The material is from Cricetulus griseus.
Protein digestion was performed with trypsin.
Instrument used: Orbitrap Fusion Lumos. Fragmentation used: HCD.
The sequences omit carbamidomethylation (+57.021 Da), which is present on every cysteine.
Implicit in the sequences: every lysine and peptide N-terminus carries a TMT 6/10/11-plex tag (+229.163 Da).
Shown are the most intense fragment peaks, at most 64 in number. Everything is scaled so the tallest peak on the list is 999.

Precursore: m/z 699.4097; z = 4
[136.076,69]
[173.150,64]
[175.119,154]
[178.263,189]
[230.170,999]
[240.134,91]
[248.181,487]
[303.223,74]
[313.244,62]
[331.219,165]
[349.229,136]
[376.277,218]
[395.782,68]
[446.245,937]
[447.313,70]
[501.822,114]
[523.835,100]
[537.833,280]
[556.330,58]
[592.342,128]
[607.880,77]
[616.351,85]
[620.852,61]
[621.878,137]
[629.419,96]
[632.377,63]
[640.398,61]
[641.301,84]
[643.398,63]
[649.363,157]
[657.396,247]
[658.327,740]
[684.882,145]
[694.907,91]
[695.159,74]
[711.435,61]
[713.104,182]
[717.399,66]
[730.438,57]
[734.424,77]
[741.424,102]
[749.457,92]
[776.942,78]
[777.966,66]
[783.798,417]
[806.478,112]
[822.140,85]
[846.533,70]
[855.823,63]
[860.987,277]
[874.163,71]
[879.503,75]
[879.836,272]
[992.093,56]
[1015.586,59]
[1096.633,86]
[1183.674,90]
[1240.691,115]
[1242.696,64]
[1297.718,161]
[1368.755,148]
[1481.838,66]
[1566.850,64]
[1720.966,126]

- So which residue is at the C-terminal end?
  R, arginine.

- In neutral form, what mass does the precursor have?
  The value is 2793.610 Da, the product of (m/z − 1.00728) and 4.

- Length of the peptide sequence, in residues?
  Length: 24 residues.

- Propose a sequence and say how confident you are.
  TN[+0.9840]GLTKPAALAGGPAKPGGAGGSR
Probability: 99%

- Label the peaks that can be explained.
  cleaved tag 230.170 | b2 446.245 | y8 658.327 | y22+++ 783.798 | b6++ 537.833 | y18++ 860.987 | b9++ 657.396 | b16+++ 713.104 | b1 331.219 | y13 1297.718 | y13++ 649.363 | y1 175.119 | y14 1368.755 | y14++ 684.882 | b8++ 621.878 | y11++ 592.342 | y18 1720.966 | y12 1240.691 | b13++ 806.478 | y15++ 741.424 | GLTK internal 629.419 | b11++ 749.457 | precursor-H2O++++ 694.907 | PAA internal 240.134 | y11 1183.674 | b4 616.351 | y23+++ 822.140 | y8-NH3 641.301 | y16++ 776.942 | precursor-NH3++++ 695.159 | a1 303.223 | b5 717.399 | b12++ 777.966 | y15 1481.838 | y12++ 620.852 | y9 1015.586